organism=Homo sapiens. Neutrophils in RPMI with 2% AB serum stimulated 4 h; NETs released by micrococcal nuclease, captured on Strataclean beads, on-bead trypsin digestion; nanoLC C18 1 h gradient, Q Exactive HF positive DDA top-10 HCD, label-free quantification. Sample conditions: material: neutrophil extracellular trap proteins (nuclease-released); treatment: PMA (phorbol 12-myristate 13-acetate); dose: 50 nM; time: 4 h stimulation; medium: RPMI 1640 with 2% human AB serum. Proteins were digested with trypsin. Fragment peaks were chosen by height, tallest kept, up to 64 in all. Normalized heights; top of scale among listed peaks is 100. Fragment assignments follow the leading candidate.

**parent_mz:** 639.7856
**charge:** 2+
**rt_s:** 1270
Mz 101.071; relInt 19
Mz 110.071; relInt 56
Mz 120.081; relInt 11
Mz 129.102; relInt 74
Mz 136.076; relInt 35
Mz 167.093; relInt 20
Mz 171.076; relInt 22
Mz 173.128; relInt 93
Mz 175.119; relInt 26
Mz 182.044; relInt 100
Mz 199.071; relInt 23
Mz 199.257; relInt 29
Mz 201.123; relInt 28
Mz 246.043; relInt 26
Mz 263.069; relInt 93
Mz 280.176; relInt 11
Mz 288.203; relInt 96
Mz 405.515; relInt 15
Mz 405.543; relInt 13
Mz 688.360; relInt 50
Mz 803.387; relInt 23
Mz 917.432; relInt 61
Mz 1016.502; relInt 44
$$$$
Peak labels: {"y1": 175.119, "b2-CH4SO": 199.071, "b2": 263.069, "y2": 288.203, "y6": 688.360, "y7": 803.387, "y8": 917.432, "y9": 1016.502}
Possible sequences:
1. DM[+15.9949]VNDGVEDLR	99%
Modified residues: oxidation on M2 | Molecular formula: C50H83N15O22S | Calculated monoisotopic mass: 1277.5558 Da | Share of listed intensity explained: 43% | Bond coverage: 6 of 10 | Protein's organism: Homo sapiens | Residues whose order the peaks leave open: D1-M2, G6-D9